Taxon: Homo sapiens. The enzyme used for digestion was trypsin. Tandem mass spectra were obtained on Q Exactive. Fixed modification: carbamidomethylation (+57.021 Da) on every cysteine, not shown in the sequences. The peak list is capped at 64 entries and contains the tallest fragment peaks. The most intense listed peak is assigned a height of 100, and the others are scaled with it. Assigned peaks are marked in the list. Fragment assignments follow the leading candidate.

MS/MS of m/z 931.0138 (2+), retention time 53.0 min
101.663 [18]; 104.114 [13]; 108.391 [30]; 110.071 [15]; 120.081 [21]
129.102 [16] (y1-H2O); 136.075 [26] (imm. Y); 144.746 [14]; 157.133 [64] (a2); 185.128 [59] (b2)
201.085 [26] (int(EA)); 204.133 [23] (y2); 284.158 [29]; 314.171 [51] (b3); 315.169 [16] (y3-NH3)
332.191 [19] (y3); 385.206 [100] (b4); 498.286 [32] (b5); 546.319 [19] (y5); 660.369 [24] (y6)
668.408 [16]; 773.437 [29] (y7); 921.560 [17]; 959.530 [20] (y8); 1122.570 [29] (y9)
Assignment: AIEALLQYWINTLQGK - 99%
Molecular formula: C87H137N21O24
Mass error: -0.8 ppm
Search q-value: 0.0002
Order not fixed by the main ion series: A1-I2, L6-Q7, T12-L13, G15-K16